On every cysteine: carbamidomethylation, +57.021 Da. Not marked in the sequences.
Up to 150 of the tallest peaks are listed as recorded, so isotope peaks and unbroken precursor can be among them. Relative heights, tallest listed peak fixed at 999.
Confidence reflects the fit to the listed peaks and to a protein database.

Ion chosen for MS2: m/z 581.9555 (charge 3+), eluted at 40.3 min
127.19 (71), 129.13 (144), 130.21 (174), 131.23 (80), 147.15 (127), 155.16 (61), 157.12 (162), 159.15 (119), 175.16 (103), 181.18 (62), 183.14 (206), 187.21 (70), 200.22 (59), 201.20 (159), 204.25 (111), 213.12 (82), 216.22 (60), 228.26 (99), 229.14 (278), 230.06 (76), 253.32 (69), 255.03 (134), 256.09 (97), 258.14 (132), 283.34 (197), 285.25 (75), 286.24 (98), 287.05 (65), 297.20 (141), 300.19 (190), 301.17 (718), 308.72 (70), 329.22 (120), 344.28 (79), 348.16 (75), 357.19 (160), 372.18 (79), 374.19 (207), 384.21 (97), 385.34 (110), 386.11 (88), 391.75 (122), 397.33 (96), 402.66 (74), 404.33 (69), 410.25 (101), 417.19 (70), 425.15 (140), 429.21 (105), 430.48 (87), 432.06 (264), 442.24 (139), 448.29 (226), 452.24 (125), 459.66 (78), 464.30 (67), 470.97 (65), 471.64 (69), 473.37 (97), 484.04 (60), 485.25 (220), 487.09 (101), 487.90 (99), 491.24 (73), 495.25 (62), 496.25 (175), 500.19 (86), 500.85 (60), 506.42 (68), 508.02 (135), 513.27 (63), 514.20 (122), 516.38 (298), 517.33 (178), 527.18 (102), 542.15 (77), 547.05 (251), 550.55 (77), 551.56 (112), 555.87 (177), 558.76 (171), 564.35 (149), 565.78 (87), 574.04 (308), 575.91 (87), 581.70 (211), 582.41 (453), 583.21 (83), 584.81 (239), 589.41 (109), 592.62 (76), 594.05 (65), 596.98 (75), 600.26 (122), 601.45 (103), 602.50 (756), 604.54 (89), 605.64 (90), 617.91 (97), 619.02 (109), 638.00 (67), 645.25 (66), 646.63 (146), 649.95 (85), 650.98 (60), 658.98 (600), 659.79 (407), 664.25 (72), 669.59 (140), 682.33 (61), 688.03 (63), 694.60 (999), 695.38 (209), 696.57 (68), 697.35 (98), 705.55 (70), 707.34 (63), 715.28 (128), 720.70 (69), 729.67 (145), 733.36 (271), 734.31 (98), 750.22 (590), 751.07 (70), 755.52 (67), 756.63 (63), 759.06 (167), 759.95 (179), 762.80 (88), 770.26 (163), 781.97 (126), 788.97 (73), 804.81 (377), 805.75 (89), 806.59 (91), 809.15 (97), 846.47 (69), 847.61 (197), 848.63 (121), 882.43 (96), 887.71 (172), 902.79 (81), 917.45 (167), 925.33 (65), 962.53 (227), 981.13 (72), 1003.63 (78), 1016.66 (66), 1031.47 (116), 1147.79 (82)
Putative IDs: {"GAVEALGDGGLAEDDRAK": "very high, 99%"}
Modified residues: none
Calculated mass: 1742.8435 Da
Explained intensity: 22%
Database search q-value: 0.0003
Residues whose order the peaks leave open: G1-V3, L11-A12, E13-D15, R16-A17
Marked peaks: 129.13 is b2 or y1-H2O, 147.15 is y1, 228.26 is b3, 374.19 is y3, 410.25 is b5-H2O, 516.38 is y10(2+), 574.04 is y11(2+), 602.50 is y12(2+), 658.98 is y13(2+), 694.60 is y14(2+), 733.36 is y6, 734.31 is y6 isotope, 759.06 is y15(2+), 770.26 is b9, 917.45 is y8, 1031.47 is y10

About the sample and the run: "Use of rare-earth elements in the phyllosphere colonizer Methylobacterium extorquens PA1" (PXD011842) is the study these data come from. Sampled organism(s): Methylorubrum extorquens PA1. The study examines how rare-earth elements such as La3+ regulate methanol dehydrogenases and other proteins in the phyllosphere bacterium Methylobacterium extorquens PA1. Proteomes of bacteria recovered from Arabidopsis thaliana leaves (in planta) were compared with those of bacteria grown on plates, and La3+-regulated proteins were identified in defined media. Experimental condition: strain: PA1; material: bacterial cells. The proteins underwent trypsin digestion. Acquired on Orbitrap Fusion with HCD. The fragment scans are low resolution (about ±0.5 m/z).